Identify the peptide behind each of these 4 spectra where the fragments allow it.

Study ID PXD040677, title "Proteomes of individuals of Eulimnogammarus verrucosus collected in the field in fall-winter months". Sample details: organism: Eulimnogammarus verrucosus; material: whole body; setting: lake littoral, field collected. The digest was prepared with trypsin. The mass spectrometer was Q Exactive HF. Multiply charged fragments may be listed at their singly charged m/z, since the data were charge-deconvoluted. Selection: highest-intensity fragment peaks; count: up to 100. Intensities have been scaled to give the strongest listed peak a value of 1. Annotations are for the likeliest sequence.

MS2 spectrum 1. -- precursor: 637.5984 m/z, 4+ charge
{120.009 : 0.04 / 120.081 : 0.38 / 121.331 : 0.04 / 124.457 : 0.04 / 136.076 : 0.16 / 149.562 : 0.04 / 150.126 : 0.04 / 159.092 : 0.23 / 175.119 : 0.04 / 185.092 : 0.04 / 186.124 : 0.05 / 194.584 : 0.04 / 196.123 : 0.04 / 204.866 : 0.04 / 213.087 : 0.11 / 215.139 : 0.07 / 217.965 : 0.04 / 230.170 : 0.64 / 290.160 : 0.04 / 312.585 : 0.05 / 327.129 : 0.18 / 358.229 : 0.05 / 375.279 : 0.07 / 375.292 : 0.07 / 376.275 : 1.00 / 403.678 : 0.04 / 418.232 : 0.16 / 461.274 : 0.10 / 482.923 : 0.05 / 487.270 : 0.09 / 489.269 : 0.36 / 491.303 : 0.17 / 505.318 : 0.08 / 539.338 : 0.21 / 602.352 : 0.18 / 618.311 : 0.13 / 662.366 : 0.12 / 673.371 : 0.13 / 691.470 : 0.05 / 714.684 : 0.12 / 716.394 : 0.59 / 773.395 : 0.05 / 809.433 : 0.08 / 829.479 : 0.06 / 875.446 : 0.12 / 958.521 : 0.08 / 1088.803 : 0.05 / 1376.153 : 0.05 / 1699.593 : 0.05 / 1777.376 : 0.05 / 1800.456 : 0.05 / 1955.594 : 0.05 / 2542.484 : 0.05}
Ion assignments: y1+ +K(+229.16) 376.275 | y2+ +D 491.303 | y4+ +GN 662.366 | y5+ +F 809.433 | b2+ +(+229.16)-GM 418.232 | b3+ +A 489.269 | b4+ +L 602.352 | b5+ +N 716.394 | b6+ +L 829.479 | b7+ +E 958.521 | a3+ 461.274 | internal-PD-CO 185.092 | internal-PD 213.087 | internal-PDN 327.129 | imm. F 120.081 | tag ion 230.170
Matches:
1) (+229.16)-GMALNLEPDNVGVVVFGNDK(+229.16) with an M+1 precursor [confident]
Elemental formula: C107[13C]8H186N26[15N]2O34S
Calculated mass: 2545.3616 Da
Explained intensity: 62%

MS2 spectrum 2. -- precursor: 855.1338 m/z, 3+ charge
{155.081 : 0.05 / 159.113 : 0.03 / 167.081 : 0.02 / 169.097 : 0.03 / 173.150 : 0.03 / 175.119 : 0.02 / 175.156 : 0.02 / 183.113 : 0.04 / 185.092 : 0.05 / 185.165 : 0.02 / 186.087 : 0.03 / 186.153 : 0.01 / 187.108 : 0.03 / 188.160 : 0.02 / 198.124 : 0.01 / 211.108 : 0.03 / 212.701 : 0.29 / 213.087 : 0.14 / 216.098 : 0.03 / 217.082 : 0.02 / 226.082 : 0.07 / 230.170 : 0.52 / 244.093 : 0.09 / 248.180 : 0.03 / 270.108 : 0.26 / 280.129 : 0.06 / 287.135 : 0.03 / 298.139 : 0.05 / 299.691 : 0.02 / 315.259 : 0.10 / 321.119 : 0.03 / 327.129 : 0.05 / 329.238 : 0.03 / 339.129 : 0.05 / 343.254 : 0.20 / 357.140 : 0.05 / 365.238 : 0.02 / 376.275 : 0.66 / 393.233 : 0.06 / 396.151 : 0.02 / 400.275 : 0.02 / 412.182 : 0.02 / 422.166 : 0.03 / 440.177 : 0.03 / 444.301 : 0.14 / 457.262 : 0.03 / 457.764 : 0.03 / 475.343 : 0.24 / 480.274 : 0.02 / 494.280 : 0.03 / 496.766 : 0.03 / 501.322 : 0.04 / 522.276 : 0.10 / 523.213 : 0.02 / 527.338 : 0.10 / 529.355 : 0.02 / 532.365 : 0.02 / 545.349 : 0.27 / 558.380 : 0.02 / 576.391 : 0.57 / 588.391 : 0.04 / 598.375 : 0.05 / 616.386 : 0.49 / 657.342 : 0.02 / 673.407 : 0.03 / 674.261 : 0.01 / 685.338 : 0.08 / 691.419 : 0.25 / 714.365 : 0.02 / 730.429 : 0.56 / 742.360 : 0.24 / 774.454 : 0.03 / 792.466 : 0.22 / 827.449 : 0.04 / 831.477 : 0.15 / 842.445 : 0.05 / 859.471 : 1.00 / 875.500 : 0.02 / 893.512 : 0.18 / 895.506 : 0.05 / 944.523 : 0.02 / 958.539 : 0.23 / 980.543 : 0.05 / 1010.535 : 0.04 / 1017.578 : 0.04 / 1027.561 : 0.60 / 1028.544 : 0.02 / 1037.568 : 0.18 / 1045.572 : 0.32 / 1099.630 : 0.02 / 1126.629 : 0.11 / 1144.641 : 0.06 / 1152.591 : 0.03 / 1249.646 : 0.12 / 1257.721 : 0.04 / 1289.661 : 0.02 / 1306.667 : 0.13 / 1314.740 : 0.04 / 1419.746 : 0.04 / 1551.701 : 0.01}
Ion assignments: none
Matches: no confident match

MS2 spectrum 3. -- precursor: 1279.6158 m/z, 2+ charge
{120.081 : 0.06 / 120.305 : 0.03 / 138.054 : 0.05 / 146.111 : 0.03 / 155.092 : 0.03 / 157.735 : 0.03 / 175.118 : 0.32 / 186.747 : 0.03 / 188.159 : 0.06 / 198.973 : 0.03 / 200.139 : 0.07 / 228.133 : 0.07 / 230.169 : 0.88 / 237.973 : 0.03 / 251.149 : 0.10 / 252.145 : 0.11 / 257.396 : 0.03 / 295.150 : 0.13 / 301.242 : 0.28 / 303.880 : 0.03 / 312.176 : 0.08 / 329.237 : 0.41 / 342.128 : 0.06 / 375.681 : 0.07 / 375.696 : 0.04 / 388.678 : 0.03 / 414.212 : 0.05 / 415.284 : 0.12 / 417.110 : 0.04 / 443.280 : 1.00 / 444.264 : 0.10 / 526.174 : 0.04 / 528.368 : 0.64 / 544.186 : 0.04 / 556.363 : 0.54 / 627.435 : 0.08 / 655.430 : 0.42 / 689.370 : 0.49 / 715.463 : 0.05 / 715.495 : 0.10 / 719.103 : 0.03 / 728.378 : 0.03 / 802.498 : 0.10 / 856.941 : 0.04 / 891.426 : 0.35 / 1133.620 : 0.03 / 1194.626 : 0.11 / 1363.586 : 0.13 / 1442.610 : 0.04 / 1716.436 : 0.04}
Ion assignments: y1+ +R 175.118 | y2+ +H 312.176 | y5+ +TYL 689.370 | y7+ +SD 891.426 | y11+ 1363.586 | b1+ +(+229.16)-V 329.237 | b2+ +N 443.280 | b3+ +I 556.363 | b4+ +V 655.430 | b5+ +F 802.498 | b8+ +NYD 1194.626 | y2-NH3+ 295.150 | a1+ 301.242 | a2+ 415.284 | a3+ 528.368 | a4+ 627.435 | internal-NI-CO 200.139 | internal-NI 228.133 | internal-LH 251.149 | internal-PED 342.128 | internal-YLH 414.212 | internal-PEDSD 544.186 | imm. F 120.081 | tag ion 230.169
Matches:
1) (+229.16)-VNIVFNYDMPEDSDTYLHR with an M+1 precursor [confident]
Elemental formula: C111[13C]4H170N27[15N]O36S
Calculated mass: 2556.2158 Da
Explained intensity: 85%

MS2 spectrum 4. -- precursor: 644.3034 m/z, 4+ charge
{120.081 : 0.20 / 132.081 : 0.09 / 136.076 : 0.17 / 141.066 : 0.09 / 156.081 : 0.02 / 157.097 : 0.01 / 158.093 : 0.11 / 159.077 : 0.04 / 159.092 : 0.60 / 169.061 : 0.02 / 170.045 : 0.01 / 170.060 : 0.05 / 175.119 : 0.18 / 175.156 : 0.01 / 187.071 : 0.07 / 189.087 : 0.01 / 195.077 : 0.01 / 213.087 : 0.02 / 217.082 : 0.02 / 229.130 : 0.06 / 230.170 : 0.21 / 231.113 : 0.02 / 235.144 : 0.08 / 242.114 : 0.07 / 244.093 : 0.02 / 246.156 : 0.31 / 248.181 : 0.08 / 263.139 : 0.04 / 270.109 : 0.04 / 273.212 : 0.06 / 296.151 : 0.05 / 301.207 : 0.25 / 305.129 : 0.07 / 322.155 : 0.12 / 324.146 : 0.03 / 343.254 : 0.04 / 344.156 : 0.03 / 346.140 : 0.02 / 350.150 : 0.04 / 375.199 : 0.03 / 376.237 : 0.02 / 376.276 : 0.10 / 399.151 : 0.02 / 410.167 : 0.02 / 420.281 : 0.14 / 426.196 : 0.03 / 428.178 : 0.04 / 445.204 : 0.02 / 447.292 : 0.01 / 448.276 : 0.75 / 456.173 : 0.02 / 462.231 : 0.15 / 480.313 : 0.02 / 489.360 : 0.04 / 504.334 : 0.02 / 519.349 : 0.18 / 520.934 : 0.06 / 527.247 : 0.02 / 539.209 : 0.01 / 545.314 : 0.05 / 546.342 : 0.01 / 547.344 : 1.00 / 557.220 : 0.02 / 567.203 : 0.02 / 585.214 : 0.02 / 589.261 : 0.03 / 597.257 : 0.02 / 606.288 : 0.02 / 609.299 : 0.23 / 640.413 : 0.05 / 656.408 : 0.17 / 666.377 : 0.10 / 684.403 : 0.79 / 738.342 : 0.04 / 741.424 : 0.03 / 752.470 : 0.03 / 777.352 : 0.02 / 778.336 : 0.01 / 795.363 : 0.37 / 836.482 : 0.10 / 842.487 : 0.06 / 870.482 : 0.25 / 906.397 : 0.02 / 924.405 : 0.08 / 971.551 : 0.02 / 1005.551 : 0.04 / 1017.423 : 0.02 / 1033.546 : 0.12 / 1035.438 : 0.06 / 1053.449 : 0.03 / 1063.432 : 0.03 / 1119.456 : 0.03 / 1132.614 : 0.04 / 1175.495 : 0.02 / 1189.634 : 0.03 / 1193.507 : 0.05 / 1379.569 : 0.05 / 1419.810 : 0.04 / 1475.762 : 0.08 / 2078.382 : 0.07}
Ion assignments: y1+ +R 175.119 | y2+ +A 246.156 | y3+ +E 375.199 | b1+ +(+229.16)-A 301.207 | b2+ +F 448.276 | b3+ +V 547.344 | b4+ +H 684.403 | b5+ +W 870.482 | b6+ +Y 1033.546 | b7+ +V 1132.614 | b8+ +G 1189.634 | y1-NH3+ 158.093 | y2-NH3+ 229.130 | y5-NH3+ 606.288 | a1+ 273.212 | a2+ 420.281 | a3+ 519.349 | a4+ 656.408 | a5+ 842.487 | a6+ 1005.551 | internal-VG 157.097 | internal-GE-CO 159.077 | internal-GE-H2O 169.061 | internal-GE 187.071 | internal-YV-CO 235.144 | internal-GEG 244.093 | internal-YV 263.139 | internal-HW-CO 296.151 | internal-WY-CO 322.155 | internal-HW 324.146 | internal-WY 350.150 | imm. F 120.081 | imm. Y 136.076 | imm. W 159.092 | tag ion 230.170
Matches:
1) (+229.16)-AFVHWYVGEGMEEGEFTEAR with an M+1 precursor [confident]
Elemental formula: C114[13C]4H166N27[15N]O35S
Calculated mass: 2572.1896 Da
Explained intensity: 67%